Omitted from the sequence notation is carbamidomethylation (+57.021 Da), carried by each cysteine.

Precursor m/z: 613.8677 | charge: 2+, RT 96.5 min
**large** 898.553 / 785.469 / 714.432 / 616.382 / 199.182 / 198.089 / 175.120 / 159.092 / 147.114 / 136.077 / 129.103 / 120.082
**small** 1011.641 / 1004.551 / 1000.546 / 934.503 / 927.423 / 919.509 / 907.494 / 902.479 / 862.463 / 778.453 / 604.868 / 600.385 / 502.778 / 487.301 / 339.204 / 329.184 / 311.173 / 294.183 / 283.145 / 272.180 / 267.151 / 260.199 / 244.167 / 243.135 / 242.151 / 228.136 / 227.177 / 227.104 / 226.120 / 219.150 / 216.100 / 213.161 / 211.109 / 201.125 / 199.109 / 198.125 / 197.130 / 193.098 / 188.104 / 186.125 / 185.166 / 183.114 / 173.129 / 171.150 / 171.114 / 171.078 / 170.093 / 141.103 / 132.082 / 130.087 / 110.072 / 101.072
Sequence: QSILANIQLAR
Confidence: 99%
Lower-ranked matches: nothing close
PTMs: none
Precursor error: +5.4 ppm
Share of listed intensity explained: 28%
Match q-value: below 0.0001
Protein match: protein-tyrosine-phosphatase (PTP3, A0A1D8PU75)
Location: 814-824
Measured neutral mass: 1225.721 Da
Residues whose order the peaks leave open: Q1-S2, Q8-A10
What each peak is: 101.072 [a1]; 175.120 [y1]; 188.104 [a2]; 198.089 [b2-H2O]; 216.100 [b2]; 311.173 [b3-H2O]; 329.184 [b3]; 487.301 [y4]; 600.385 [y5]; 604.868 [p-H2O^2]; 714.432 [y6]; 785.469 [y7]; 898.553 [y8]; 1011.641 [y9]

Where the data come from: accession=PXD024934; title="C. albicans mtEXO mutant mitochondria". Origin (species): Candida albicans. The sample: material: isolated mitochondria; extract: FASP trypsin digest. The proteins had been digested by trypsin. Instrument and fragmentation method: LTQ Orbitrap Elite, HCD.